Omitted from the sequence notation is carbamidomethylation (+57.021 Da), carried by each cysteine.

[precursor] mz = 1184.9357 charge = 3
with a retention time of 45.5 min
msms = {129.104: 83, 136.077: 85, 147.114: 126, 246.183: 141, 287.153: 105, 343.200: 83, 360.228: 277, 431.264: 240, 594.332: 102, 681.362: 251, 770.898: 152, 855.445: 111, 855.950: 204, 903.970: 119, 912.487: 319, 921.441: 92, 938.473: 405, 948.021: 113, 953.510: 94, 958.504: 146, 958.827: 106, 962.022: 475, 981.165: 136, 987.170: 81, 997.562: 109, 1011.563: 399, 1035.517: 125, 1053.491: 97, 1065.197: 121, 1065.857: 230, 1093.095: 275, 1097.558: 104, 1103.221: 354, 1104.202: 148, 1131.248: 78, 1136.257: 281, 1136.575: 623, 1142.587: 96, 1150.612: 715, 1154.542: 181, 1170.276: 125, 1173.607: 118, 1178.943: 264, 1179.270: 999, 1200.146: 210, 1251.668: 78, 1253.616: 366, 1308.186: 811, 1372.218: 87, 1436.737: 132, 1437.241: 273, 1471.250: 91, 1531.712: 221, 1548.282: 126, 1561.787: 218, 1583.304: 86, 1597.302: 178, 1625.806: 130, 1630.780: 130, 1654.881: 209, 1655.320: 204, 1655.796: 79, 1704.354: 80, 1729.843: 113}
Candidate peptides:
1. FRTITSSYYRGAHGIIVVYDVTDQESYANVK (confidence 99%)
Chemical formula: C160H242N42O50
Calculated mass: 3551.7685 Da
Share of listed intensity explained: 68%
Backbone bonds with an ion: 17 of 30
Source protein: Ras-related protein Rab-1B (RAB1B, Q9H0U4)
Location: 70-100
Taxon: Homo sapiens
Peak labels:
m/z 1179.270: prec-17^3
m/z 1308.186: b23^2
m/z 1150.612: b20^2
m/z 962.022: b17^2
m/z 938.473: y8
m/z 1011.563: b18^2
m/z 1253.616: y11
m/z 912.487: b16^2
m/z 360.228: y3
m/z 1093.095: b19^2
m/z 1437.241: b25^2 iso1
m/z 1178.943: prec-18^3
m/z 681.362: y6
m/z 431.264: y4
m/z 1531.712: y13
m/z 1561.787: b27^2
m/z 1200.146: b21^2
m/z 855.950: b15^2
m/z 1154.542: y10
m/z 1597.302: b28^2
m/z 770.898: b13^2
m/z 246.183: y2
m/z 1436.737: b25^2
m/z 1630.780: y14
m/z 147.114: y1
m/z 903.970: b16-17^2
m/z 1729.843: y15
m/z 287.153: b2-17
m/z 594.332: y5
m/z 1053.491: y9
m/z 953.510: b17-17^2
m/z 921.441: y8-17
m/z 1471.250: b26-18^2
m/z 1372.218: b24^2
m/z 136.077: Y immonium
m/z 129.104: y1-18
m/z 343.200: y3-17

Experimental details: The biological source of the sample is Homo sapiens. Proteins were digested with trypsin. Fragmentation by HCD.